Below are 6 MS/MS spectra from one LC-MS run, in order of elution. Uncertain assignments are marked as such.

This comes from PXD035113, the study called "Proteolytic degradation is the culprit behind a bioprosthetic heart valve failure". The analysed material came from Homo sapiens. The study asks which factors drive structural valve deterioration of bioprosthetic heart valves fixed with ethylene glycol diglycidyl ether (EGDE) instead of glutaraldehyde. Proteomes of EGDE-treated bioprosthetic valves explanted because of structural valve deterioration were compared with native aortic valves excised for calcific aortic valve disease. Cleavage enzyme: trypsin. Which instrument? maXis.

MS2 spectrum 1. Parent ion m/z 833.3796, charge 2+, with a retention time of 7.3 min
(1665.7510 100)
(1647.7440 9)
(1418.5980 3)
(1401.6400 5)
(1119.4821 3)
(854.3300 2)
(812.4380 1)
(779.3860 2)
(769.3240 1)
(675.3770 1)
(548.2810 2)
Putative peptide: TYTC[Carbamidomethyl]NVDHKPSN[Deamidated]TK - fairly confident
Chemical formula: C69H108N20O26S | Monoisotopic mass: 1664.7464 Da | Matched intensity: 89%
Fragment ions: y6 (675.3770) | y7 (812.4380) | y12 (1401.6400) | b7 (854.3300) | b9 (1119.4821) | b12 (1418.5980) | parent (1665.7510)

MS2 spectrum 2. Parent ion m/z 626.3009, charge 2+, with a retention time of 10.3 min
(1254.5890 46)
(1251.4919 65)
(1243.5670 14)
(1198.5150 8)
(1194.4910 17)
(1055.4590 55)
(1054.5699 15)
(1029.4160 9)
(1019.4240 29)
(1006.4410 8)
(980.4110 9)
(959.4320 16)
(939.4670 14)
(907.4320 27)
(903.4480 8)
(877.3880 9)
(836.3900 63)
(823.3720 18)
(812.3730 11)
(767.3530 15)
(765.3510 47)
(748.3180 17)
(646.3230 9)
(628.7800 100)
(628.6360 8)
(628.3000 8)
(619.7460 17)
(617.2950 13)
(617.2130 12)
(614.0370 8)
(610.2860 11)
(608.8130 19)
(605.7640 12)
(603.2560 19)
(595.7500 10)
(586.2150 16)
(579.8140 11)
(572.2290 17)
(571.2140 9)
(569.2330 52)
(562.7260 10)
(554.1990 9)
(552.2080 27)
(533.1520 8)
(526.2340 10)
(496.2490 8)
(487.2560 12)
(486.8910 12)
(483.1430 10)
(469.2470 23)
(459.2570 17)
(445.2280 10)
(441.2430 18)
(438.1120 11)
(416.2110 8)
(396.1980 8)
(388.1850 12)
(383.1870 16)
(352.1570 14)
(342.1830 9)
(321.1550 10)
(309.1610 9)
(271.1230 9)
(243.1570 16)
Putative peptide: VGTSAAPVPSDNH - leaning
Fragment ions: y5 (569.2330) | y7 (765.3510) | y7 2+ (383.1870) | y8 (836.3900) | y9 (907.4320) | b5 (416.2110) | b6 (487.2560) | y5-NH3 (552.2080) | y7-NH3 (748.3180) | b6-H2O (469.2470) | a6 (459.2570) | parent-H2O 2+ (617.2950) | int(PVPSDN) (610.2860)

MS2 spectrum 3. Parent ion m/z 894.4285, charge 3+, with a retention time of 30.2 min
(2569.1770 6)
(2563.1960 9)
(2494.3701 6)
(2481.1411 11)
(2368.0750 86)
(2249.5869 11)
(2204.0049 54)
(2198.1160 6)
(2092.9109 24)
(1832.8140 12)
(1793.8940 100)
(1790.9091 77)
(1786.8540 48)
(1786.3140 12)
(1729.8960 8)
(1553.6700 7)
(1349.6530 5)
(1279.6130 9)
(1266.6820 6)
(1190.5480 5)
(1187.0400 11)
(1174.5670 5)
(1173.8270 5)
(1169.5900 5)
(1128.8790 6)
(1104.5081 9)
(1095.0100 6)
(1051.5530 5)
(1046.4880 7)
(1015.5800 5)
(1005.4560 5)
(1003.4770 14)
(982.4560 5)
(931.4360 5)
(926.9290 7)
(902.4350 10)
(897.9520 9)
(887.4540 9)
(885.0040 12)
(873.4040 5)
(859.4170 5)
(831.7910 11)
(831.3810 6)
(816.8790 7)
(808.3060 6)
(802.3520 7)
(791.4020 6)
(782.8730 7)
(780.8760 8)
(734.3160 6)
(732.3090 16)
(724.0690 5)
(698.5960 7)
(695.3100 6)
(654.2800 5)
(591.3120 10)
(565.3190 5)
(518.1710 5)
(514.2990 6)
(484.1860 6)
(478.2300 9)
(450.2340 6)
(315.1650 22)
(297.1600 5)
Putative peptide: NTLYLNM[Oxidation]NSLRPEDTAVYYC[Carbamidomethyl]AR with an M+1 precursor - doubtful; or NSLYLQMNSLRAE[Carbamidomethyl]DTALYYC[Carbamidomethyl]AK - doubtful
More than one sequence is compatible with the scan.
Fragment ions for the leading candidate: y5 (732.3090) | y6 (831.3810) | y7 (902.4350) | y8 (1003.4770) | y18 2+ (1095.0100) | b16-NH3 (1832.8140)

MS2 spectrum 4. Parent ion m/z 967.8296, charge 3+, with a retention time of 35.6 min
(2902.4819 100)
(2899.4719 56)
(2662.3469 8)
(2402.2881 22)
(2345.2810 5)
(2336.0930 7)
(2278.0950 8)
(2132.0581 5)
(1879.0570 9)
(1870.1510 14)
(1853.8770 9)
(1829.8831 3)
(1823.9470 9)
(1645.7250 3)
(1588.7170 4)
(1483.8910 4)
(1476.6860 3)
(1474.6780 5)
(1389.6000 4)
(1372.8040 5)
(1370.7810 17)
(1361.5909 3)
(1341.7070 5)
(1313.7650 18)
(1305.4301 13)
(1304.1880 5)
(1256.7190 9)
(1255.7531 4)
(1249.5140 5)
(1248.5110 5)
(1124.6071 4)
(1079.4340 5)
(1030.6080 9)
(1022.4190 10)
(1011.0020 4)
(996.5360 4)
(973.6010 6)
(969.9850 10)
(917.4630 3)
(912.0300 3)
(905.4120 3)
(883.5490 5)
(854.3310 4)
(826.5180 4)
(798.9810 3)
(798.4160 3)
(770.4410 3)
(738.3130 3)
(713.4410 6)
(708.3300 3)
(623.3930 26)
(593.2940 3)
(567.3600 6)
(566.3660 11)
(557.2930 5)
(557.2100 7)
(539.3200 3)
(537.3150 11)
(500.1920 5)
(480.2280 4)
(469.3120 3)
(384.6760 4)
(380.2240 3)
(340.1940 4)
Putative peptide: no peptide assigned

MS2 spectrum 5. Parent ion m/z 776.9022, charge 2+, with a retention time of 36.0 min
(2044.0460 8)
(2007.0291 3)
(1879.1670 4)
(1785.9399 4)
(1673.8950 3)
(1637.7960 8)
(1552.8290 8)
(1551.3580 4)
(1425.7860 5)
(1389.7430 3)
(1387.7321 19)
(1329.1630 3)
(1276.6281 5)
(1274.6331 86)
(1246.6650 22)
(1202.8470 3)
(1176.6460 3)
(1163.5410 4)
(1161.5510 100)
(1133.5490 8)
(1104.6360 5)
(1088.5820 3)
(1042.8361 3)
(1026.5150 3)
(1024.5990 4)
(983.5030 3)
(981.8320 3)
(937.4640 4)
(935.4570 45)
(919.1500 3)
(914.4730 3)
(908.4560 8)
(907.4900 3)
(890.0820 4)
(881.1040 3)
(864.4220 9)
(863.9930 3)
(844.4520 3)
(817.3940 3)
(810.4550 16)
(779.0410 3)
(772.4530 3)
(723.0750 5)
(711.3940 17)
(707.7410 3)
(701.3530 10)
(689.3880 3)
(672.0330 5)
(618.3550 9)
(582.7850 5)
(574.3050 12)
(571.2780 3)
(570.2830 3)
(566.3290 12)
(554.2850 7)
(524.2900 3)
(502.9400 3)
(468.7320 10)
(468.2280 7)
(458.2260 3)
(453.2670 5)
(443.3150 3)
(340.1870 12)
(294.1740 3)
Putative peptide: RHPYFYAPELLF - confident
Chemical formula: C78H105N17O17 | Monoisotopic mass: 1551.7874 Da | Matched intensity: 54% | From protein: Albumin (ALB, P02768) | Position in protein: 169-180 | Organism: Homo sapiens
Fragment ions: y5 (618.3550) | y6 (689.3880) | b4 (554.2850) | b5 (701.3530) | b6 (864.4220) | b7 (935.4570) | b7 2+ (468.2280) | b9 (1161.5510) | b10 (1274.6331) | b11 (1387.7321) | a9 (1133.5490) | int(PEL) (340.1870)

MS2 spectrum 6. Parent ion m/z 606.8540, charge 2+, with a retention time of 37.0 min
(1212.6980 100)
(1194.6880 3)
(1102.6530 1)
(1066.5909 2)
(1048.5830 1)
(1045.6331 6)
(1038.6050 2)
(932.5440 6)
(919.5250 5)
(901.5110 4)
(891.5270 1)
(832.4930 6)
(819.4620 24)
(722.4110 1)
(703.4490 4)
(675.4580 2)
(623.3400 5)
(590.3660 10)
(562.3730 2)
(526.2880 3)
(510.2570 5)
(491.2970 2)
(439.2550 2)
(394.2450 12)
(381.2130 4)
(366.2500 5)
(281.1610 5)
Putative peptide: unknown